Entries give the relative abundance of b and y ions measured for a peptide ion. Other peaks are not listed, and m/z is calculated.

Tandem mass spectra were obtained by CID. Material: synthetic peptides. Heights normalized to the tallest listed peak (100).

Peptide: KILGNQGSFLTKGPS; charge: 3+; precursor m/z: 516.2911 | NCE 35
203.1026 9 y2
242.1863 6 b2
260.1241 10 y3
301.6790 13 y6^2
327.7003 4 b6^2
355.2704 7 b3
356.2110 7 b7^2
375.2133 17 y7^2
388.2191 17 y4
399.7271 16 b8^2
412.2918 3 b4
418.7292 9 y8^2
447.2400 7 y9^2
473.2613 30 b9^2
489.2667 100 y5
526.3348 4 b5
529.8033 33 b10^2
568.2908 4 y11^2
580.3271 17 b11^2
596.8015 7 y12^2
602.3508 49 y6
644.3746 54 b12^2
653.3435 17 y13^2
654.3933 14 b6
672.8853 29 b13^2
709.8856 6 y14^2
711.4148 6 b7
721.4117 42 b14^2
749.4192 23 y7
798.4468 16 b8
836.4512 6 y8
893.4727 3 y9
945.5153 12 b9
1159.6470 1 b11

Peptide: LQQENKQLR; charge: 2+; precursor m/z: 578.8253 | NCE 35
175.1190 12 y1
242.1499 28 b2
288.2030 10 y2
329.7034 4 y5^2
370.2085 10 b3
416.2616 26 y3
435.2274 4 b7^2
458.2540 32 y7^2
491.7694 12 b8^2
499.2511 88 b4
522.2833 20 y8^2
544.3566 26 y4
613.2940 4 b5
658.3995 28 y5
741.3890 4 b6
787.4421 40 y6
869.4476 6 b7
915.5007 100 y7
982.5316 12 b8

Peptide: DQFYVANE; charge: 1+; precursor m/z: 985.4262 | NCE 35
391.1612 13 b3
432.2089 11 y4
554.2245 31 b4
595.2722 13 y5
653.2930 100 b5
724.3301 81 b6
742.3406 19 y6
838.3730 43 b7
870.3992 10 y7

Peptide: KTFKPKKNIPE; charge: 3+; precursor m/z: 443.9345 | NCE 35
245.1132 45 y2
413.2451 7 y7^2
477.2926 5 y8^2
505.3133 1 b4
543.3452 32 b9^2
550.8268 18 y9^2
591.8715 3 b10^2
600.3351 4 y5
601.3506 100 y10^2
602.3661 53 b5
825.4828 5 y7

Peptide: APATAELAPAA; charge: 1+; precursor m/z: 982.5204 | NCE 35
341.1819 1 b4
541.2617 3 b6
654.3457 23 b7
725.3828 100 b8
822.4356 3 b9
893.4727 10 b10